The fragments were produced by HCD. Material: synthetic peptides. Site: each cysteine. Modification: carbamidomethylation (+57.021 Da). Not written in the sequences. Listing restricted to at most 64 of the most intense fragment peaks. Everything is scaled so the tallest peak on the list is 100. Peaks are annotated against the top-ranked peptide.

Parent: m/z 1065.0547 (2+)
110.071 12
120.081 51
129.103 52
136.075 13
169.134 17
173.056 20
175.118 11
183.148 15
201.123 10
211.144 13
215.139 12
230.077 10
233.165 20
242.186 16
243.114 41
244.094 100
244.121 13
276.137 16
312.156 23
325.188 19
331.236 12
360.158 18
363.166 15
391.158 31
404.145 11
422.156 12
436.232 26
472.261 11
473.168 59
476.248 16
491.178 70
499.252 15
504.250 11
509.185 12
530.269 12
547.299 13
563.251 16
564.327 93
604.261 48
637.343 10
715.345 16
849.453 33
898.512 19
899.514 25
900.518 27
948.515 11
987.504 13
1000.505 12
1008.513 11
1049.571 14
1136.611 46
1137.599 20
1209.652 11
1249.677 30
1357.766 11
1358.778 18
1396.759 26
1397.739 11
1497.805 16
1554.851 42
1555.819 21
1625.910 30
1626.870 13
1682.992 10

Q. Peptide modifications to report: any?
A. Nope.

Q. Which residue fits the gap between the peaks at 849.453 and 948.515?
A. The two peaks differ by 99.062; this matches valine (V), residue mass 99.068.

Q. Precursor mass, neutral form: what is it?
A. The expression (m/z − 1.00728) × 2 evaluates to 2128.095 Da.

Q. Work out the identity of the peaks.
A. 564.327 y4 | 849.453 y7 | 948.515 y8 | 1049.571 y9 | 1136.611 y10 | 1249.677 y11 | 1396.759 y12 | 1497.805 y13 | 1554.851 y14 | 173.056 b2 | 244.094 b3 | 391.158 b4 | 504.250 b5 | 129.103 y1-H2O | 547.299 y4-NH3 | 715.345 b8-H2O | 363.166 a4 | 476.248 a5 | 276.137 GAF internal | 120.081 F immonium

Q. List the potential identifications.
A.
1. DGAFLAGTFISTVGIDFRNK 99%